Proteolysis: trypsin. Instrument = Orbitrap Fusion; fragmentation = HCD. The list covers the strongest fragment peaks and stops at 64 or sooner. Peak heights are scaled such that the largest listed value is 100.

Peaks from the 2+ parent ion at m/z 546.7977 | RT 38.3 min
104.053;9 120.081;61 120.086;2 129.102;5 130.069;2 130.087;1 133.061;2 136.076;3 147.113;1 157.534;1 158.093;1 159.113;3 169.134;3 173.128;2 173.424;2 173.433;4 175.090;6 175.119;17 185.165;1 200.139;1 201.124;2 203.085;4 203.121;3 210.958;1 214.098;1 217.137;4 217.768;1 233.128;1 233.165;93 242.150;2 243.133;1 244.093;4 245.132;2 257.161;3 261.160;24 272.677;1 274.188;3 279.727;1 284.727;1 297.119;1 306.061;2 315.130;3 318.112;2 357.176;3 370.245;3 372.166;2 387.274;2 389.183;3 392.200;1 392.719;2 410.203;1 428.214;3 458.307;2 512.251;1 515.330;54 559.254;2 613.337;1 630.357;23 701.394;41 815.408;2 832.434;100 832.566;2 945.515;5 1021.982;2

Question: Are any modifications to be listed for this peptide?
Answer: Yes. Modification entry: deamidation on N5.

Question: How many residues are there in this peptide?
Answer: Residues: 10.

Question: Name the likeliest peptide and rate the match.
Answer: FIMAN[Deamidated]GALVR (prob. 0.99)

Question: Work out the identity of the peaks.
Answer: 175.119 = y1, 274.188 = y2, 387.274 = y3, 458.307 = y4, 515.330 = y5, 630.357 = y6, 701.394 = y7, 832.434 = y8, 945.515 = y9, 261.160 = b2, 392.200 = b3, 158.093 = y1-NH3, 257.161 = y2-NH3, 370.245 = y3-NH3, 815.408 = y8-NH3, 233.165 = a2, 175.090 = int MA-CO, 203.085 = int MA, 217.137 = int IM-CO, 242.150 = int GAL, 244.093 = int AN[Deamidated]G, 245.132 = int IM, 315.130 = int AN[Deamidated]GA, 318.112 = int MAN[Deamidated], 357.176 = int N[Deamidated]GAL, 104.053 = imm(M), 120.081 = imm(F)

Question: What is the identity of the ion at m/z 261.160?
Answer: m/z 261.160: b2, the first 2 residues (FI), charge 1+.

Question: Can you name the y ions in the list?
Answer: y1, y2, y3, y4, y5, y6, y7, y8 and y9.

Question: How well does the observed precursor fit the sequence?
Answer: Expected m/z 546.7972; deviation +1.0 ppm.